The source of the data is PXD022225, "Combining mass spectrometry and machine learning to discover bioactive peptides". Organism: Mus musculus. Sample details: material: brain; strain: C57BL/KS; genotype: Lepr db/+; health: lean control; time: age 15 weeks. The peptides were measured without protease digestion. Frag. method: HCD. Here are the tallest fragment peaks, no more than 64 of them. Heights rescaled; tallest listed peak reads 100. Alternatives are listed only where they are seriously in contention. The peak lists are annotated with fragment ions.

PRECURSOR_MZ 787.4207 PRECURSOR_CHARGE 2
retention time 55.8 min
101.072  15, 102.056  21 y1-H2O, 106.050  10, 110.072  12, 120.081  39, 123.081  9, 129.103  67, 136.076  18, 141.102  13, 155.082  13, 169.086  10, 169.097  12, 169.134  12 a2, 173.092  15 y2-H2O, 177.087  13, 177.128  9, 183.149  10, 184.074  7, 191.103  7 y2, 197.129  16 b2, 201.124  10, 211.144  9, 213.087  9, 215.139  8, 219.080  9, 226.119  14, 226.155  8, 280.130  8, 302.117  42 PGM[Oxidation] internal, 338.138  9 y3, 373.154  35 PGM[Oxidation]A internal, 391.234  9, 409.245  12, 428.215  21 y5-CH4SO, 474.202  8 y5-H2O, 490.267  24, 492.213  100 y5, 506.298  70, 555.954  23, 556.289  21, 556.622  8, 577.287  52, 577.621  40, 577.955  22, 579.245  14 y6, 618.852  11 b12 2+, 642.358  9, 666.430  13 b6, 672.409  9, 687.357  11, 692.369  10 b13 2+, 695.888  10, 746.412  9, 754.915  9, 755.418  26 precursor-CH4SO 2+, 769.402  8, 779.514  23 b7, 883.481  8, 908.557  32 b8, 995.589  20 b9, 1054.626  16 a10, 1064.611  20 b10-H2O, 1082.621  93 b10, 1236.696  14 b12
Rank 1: VPLRSILESSPGM[Oxidation]AT (almost certain)
Modified residues: oxidation on M13
Precursor mass error: +5.5 ppm
Cleavages seen: 8 of 14
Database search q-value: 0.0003
Measured neutral mass: 1572.827 Da
Stretches of unproven order: V1-P2, L3-I6, P11-G12, A14-T15